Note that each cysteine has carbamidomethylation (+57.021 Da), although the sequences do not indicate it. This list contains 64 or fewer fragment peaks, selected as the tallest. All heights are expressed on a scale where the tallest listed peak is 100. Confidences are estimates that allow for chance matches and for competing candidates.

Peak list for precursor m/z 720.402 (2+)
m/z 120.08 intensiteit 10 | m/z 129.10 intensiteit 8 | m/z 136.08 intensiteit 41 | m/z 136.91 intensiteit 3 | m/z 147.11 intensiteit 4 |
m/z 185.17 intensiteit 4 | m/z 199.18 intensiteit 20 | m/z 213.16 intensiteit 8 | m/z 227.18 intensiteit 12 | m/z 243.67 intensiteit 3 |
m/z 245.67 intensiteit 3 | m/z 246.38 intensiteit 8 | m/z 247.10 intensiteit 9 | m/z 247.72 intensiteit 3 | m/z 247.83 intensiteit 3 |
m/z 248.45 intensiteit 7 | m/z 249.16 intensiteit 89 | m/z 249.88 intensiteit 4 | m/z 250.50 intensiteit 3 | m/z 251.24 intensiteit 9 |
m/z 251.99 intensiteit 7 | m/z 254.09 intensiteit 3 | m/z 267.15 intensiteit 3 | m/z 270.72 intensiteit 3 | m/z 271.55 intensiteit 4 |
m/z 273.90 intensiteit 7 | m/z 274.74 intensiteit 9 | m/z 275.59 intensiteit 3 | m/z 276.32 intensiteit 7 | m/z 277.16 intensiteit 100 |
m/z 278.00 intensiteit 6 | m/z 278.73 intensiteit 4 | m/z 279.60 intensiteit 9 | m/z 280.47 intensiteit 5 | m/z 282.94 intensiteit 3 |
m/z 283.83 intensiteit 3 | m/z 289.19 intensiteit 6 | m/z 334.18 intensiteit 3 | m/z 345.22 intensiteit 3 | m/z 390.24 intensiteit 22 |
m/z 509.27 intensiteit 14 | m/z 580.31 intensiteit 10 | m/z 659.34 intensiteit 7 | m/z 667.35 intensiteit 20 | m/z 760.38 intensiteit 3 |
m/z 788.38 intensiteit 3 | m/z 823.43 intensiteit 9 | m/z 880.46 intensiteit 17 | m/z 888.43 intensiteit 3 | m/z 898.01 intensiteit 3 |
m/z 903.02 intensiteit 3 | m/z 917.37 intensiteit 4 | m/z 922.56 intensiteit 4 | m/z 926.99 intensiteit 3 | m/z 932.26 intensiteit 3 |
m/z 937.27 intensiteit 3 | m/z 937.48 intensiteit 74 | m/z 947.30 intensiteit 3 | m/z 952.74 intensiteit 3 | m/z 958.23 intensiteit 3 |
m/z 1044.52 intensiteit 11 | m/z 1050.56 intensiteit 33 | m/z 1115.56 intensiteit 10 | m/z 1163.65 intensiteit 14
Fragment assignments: 147.11 [y1 +K], 289.19 [y3 +AA], 509.27 [y5 +GY], 580.31 [y6 +A], 667.35 [y7 +S], 334.18 [y7++], 823.43 [y9 +GV], 880.46 [y10 +G], 937.48 [y11 +G], 1050.56 [y12 +L], 1163.65 [y13 +I], 277.16 [b2 +YI], 390.24 [b3 +I], 129.10 [y1-H2O], 249.16 [a2], 199.18 [int II-CO], 227.18 [int II], 136.08 [immonium Y]
Leading candidate: YIILGGGVSAGYAAK (99%)
PTMs: none; Elemental formula: C67H106N16O19; Monoisotopic mass: 1438.7820 Da; Share of listed intensity explained: 69%; Neutral mass: 1438.789 Da; Stretches of unproven order: Y1-I2, G7-V8, G11-Y12

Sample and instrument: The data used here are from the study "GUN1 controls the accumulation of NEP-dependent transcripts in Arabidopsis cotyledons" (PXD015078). Sample origin: Arabidopsis thaliana. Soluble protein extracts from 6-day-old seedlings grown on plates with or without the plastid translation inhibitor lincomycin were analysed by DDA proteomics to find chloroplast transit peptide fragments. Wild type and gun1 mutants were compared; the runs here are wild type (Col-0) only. Sample details: strain: Col-0; genotype: wild type; material: seedlings (cotyledons); treatment: lincomycin; time: 6 days after sowing; extract: soluble protein fraction. Proteins were cut into peptides with trypsin. The data come from Q Exactive.